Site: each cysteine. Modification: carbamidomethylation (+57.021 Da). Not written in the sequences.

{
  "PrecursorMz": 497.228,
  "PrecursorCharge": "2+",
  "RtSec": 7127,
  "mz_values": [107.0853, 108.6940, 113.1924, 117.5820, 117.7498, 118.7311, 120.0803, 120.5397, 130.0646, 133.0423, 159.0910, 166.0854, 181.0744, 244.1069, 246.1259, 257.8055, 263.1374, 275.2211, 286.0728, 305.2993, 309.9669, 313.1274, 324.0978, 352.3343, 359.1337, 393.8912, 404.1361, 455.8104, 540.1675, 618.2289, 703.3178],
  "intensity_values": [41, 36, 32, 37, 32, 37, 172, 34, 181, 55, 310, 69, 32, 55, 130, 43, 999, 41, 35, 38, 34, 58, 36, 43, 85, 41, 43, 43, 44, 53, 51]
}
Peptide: VDGWCLPF - 50%
Observed mass: 992.441 Da
Fragment ions:
120.0803 → F immonium
133.0423 → C(cam) immonium
159.0910 → W immonium
166.0854 → y1
244.1069 → int. GW
263.1374 → y2
359.1337 → int. DGW
404.1361 → int. GWC
618.2289 → b5

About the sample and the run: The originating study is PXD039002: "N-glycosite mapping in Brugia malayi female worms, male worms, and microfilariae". The sample was taken from Brugia malayi. Experimental condition: material: whole worms; time: adult female; treatment: PNGase F deglycosylation in 18O water; extract: total tryptic peptides (no enrichment). The proteins had been digested by trypsin. Which instrument and fragmentation? Q Exactive and HCD.